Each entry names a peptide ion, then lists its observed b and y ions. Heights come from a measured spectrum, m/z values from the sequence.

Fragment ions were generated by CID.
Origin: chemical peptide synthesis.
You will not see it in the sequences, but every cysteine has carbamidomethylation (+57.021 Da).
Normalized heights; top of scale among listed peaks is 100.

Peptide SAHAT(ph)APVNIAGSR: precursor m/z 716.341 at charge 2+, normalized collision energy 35
262.15 2 y2
296.14 13 b3
319.17 6 y3
358.64 1 b7^2+
367.17 12 b4
390.21 10 y4
465.20 3 b9^2+
503.29 13 y5
521.74 49 b10^2+
533.26 2 y10^2+
548.19 4 b5
568.78 1 y11^2+
585.77 4 b12^2+
617.34 10 y6
619.22 22 b6
629.28 61 b13^2+
637.31 77 y12^2+
672.82 9 y13^2+
813.46 100 y8
815.34 3 b8
884.49 44 y9
929.39 3 b9
1042.47 5 b10
1065.51 5 y10
1113.51 3 b11
1136.55 6 y11
1170.53 2 b12
1257.56 1 b13

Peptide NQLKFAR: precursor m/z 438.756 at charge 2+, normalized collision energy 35
175.12 9 y1
242.65 4 b4^2+
243.11 46 b2
246.16 12 y2
317.71 3 y5^2+
351.70 1 b6^2+
356.19 36 b3
381.73 18 y6^2+
393.22 72 y3
484.29 2 b4
521.32 76 y4
631.36 3 b5
634.40 100 y5
702.39 3 b6
762.46 1 y6

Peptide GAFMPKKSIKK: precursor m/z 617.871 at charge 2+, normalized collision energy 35
275.21 3 y2
276.13 20 b3
388.29 1 y3
407.17 5 b4
414.79 4 y7^2+
475.32 4 y4
480.77 12 b9^2+
504.23 2 b5
544.82 100 b10^2+
553.84 56 y9^2+
589.36 3 y10^2+
603.42 12 y5
731.51 2 y6
760.42 6 b7
828.57 55 y7
847.45 1 b8
959.61 5 y8
960.53 15 b9
1088.63 9 b10
1106.68 6 y9

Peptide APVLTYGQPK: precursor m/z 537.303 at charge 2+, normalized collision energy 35
169.10 11 b2
244.17 18 y2
268.17 19 b3
372.22 4 y3
381.25 26 b4
429.25 25 y4
453.26 7 y8^2+
482.30 14 b5
501.78 68 y9^2+
592.31 40 y5
645.36 9 b6
693.36 100 y6
702.38 4 b7
806.44 79 y7
830.44 33 b8
905.51 36 y8

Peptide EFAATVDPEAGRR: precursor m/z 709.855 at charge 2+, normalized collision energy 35
343.19 20 y6^2+
348.16 2 b3
400.70 3 y7^2+
419.19 2 b4
459.28 7 y4
520.24 3 b5
536.28 1 y10^2+
571.80 2 y11^2+
588.32 1 y5
619.31 3 b6
645.33 12 y12^2+
685.37 100 y6
734.34 15 b7
800.40 2 y7
960.43 2 b9
1244.59 3 b12

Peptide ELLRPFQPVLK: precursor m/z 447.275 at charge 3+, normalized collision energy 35
228.66 10 y4^2+
292.69 1 y5^2+
356.22 16 b3
378.72 10 b6^2+
414.75 50 y7^2+
456.32 71 y4
492.80 100 y8^2+
540.81 1 b9^2+
549.35 22 y9^2+
584.38 23 y5
828.50 12 y7

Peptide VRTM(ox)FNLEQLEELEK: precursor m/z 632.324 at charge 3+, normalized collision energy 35
256.18 4 b2
259.64 1 y4^2+
276.16 9 y2
326.17 1 b5^2+
357.22 3 b3
380.71 3 y6^2+
383.19 10 b6^2+
389.24 10 y3
439.73 50 b7^2+
444.74 12 y7^2+
504.26 71 b4
509.26 15 y8^2+
518.28 29 y4
565.80 18 y9^2+
568.28 85 b9^2+
622.82 5 y10^2+
624.82 29 b10^2+
647.32 83 y5
651.33 8 b5
689.35 33 b11^2+
696.36 3 y11^2+
753.87 21 b12^2+
760.41 72 y6
765.37 21 b6
769.87 2 y12^2+
810.41 32 b13^2+
820.40 4 y13^2+
874.93 100 b14^2+
878.46 25 b7
888.47 94 y7
1007.50 18 b8
1017.51 31 y8
1130.59 6 y9
1135.56 3 b9

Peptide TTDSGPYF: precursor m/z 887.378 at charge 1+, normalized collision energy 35
318.13 8 b3
329.15 9 y2
405.16 13 b4
426.20 100 y3
462.18 4 b5
483.22 47 y4
559.24 4 b6
570.26 33 y5
685.28 47 y6
722.30 93 b7
786.33 4 y7

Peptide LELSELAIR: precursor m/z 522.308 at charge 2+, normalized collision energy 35
175.12 7 y1
236.67 2 y4^2+
243.13 65 b2
288.20 13 y2
301.19 1 y5^2+
344.70 4 y6^2+
356.22 17 b3
359.24 20 y3
401.25 15 y7^2+
443.25 18 b4
465.77 10 y8^2+
472.32 32 y4
572.29 11 b5
601.37 20 y5
685.38 8 b6
688.40 40 y6
756.41 7 b7
801.48 100 y7
869.50 7 b8
930.53 2 y8

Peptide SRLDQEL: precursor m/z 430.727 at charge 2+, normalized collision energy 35
132.10 18 y1
244.14 12 b2
261.14 11 y2
300.66 3 b5^2+
357.22 5 b3
365.18 40 b6^2+
387.21 3 y6^2+
389.20 5 y3
472.25 11 b4
504.23 3 y4
600.31 37 b5
617.31 12 y5
729.35 100 b6

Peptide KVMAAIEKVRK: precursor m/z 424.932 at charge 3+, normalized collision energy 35
265.69 4 y4^2+
303.21 1 y2
330.21 1 y5^2+
386.76 1 y6^2+
402.28 5 y3
457.79 5 y8^2+
501.29 3 b5
523.31 60 y9^2+
530.38 4 y4
563.84 14 b10^2+
572.85 100 y10^2+
614.37 2 b6
659.42 2 y5
743.41 1 b7

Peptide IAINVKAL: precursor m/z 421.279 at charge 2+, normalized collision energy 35
132.10 4 y1
185.13 42 b2
203.14 8 y2
298.21 10 b3
320.21 2 b6^2+
329.22 29 y6^2+
331.23 13 y3
355.73 2 b7^2+
364.74 3 y7^2+
412.26 28 b4
430.30 10 y4
511.32 8 b5
544.35 50 y5
639.42 6 b6
657.43 100 y6
710.46 12 b7
728.47 18 y7

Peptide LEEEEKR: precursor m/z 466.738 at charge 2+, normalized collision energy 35
175.12 14 y1
243.13 35 b2
303.21 49 y2
345.67 30 y5^2+
372.18 9 b3
410.20 35 y6^2+
432.26 14 y3
501.22 7 b4
561.30 32 y4
630.26 19 b5
690.34 100 y5
758.36 2 b6
819.38 13 y6

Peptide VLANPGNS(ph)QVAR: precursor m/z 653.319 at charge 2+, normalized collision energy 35
213.16 5 b2
246.16 3 y2
284.20 2 b3
398.24 11 b4
406.18 4 y7^2+
454.70 22 y8^2+
473.28 2 y4
495.29 2 b5
511.72 12 y9^2+
547.24 6 y10^2+
552.31 2 b6
603.78 100 y11^2+
640.28 3 y5
754.32 2 y6
811.35 4 y7
908.40 42 y8
1022.44 4 y9
1060.48 2 b10
1093.48 3 y10
1131.52 2 b11